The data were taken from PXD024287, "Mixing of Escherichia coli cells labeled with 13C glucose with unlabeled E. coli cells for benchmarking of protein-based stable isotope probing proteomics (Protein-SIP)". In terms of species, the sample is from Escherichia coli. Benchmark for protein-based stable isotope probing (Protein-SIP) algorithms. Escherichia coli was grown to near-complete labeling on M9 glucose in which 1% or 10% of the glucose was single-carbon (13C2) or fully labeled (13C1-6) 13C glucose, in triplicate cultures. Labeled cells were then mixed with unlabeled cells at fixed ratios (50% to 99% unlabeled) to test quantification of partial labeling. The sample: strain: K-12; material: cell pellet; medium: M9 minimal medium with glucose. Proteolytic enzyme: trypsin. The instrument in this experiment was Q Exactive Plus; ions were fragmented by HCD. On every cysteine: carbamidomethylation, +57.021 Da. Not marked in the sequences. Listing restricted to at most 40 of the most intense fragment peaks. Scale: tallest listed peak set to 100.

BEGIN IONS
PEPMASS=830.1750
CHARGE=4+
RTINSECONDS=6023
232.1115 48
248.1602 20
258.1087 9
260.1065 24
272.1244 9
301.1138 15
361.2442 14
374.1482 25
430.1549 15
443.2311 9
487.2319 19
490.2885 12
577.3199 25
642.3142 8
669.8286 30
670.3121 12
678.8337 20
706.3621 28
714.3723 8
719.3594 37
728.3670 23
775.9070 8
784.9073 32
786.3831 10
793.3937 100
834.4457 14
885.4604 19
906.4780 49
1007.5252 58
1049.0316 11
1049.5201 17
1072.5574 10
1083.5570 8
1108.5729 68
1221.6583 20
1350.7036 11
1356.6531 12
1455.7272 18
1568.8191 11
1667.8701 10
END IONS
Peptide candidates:
1. CVNLLERPTEGSVLVDGQELTTLSESELTK, probability 0.99
Monoisotopic mass: 3316.6708 Da; Precursor error: +0.0 ppm; Explained intensity: 93%; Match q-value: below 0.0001; Precursor neutral mass: 3316.671 Da; Stretches of unproven order: C1-V2, L5-R7, P8-T9, E10-S12, D16-Q18, T29-K30
Assigned peaks:
- 232.1115: a2
- 248.1602: y2
- 258.1087: internal QE
- 260.1065: b2
- 272.1244: internal VDG
- 301.1138: internal DGQ
- 361.2442: y3
- 374.1482: b3
- 430.1549: internal DGQE
- 443.2311: b7 2+
- 487.2319: b4
- 490.2885: y4
- 577.3199: y5
- 669.8286: b12-H2O 2+
- 670.3121: b12-NH3 2+
- 678.8337: b12 2+
- 706.3621: y6
- 719.3594: b13-H2O 2+
- 728.3670: b13 2+
- 775.9070: b14-H2O 2+
- 784.9073: b14 2+
- 793.3937: y7
- 834.4457: b15 2+
- 885.4604: b7
- 906.4780: y8
- 1007.5252: y9
- 1083.5570: b9
- 1108.5729: y10
- 1221.6583: y11
- 1350.7036: y12
- 1356.6531: b12
- 1455.7272: b13
- 1568.8191: b14
- 1667.8701: b15